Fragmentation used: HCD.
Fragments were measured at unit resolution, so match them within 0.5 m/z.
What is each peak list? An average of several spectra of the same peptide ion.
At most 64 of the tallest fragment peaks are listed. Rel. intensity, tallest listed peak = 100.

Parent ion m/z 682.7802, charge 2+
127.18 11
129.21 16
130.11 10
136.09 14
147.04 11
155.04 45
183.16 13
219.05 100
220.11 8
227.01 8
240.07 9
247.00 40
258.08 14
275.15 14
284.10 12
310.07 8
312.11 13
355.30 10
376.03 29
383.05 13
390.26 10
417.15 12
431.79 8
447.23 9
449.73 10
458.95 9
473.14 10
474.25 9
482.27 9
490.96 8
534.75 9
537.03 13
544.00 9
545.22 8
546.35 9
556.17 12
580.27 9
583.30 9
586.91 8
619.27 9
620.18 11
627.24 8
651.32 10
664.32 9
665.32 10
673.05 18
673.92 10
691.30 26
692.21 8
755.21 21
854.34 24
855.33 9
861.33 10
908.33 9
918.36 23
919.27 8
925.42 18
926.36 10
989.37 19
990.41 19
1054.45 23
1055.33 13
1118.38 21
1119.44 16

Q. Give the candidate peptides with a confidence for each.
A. M(ox)VEAYAM(ox)M(ox)DQK
Estimated confidence: 0.99

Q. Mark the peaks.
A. 219.05 -> a2, 247.00 -> b2, 376.03 -> b3, 918.36 -> y7, 755.21 -> y6, 1118.38 -> y9, 989.37 -> y8, 1119.44 -> y9 isotope, 136.09 -> imm. Y, 258.08 -> y2-NH3, 275.15 -> y2, 537.03 -> y4, 147.04 -> y1, 390.26 -> y3, 447.23 -> b4, 919.27 -> y7 isotope

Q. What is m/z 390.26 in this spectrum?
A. m/z 390.26 corresponds to y3, i.e. the last 3 residues (DQK), charge 1+.

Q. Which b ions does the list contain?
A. b2, b3 and b4.